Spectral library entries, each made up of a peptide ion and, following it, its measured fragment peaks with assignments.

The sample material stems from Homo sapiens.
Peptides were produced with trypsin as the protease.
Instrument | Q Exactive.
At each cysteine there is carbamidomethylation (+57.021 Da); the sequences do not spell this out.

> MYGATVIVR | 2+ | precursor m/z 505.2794
141.102 3
146.060 3
147.112 7
148.075 4
157.097 2
158.091 2 y1-17
159.091 4
175.118 14 y1
183.112 3 TV-18 internal
186.123 3
193.096 3 YG-28 internal
198.087 4
201.123 3 TV internal
207.112 6
212.103 2 GAT-18 internal
216.096 3
221.091 4 YG internal
222.094 26
228.133 5
230.113 2 GAT internal
242.149 2
257.160 4 y2-17
260.196 2
261.156 4
267.115 69 a2
269.109 4
272.174 2
274.186 3 y2
275.124 3
288.202 3
292.128 3 YGA internal
295.110 8 b2
311.170 6
319.111 3
324.144 3
329.181 7 GATV internal
341.217 7
343.206 2
352.131 11 b3
362.202 4
370.245 3 y3-17
387.270 7 y3
433.241 3
436.255 3
442.266 2
444.750 2
486.338 8 y4
496.302 3
496.804 3
531.295 2
584.375 7
587.386 17 y5
630.354 2
658.424 8 y6
681.426 16
691.349 4
694.353 3
697.435 3 y7-18
698.429 3
715.443 100 y7
725.431 2
878.506 32 y8
888.498 2
942.465 2
Assignment confidence: almost certain, 99%

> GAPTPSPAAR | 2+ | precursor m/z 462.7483
157.097 3
167.055 4
171.112 28
175.119 12 y1
181.096 4
183.076 6
185.092 7
195.076 3
199.107 31
200.101 3
201.123 3
212.103 3
226.118 3 b3
230.114 3
235.118 3
240.097 5
282.144 4 PSP internal
299.062 4
299.668 28 y6^2
327.169 3 b4
345.186 4
346.183 3
350.191 5 y7^2
355.182 4
359.028 30
361.025 7
371.282 3
377.215 3
389.712 6 y8-18^2
398.718 9 y8^2
401.212 3
409.706 4
414.245 17 y4
429.086 9
433.251 8
433.551 8
433.884 3
453.237 3
466.249 10
501.274 10 y5
502.284 3
503.284 4
522.268 4
530.771 10
551.808 3
552.308 6
577.281 4
580.321 16 y6-18
581.313 5
585.797 4
586.290 16
589.325 3
594.799 22
598.329 100 y6
619.336 3
629.300 3
631.349 4
650.315 10
655.352 3
699.376 11 y7
709.360 16
710.374 10
796.428 6 y8
887.103 3
Assignment confidence: almost certain, 99%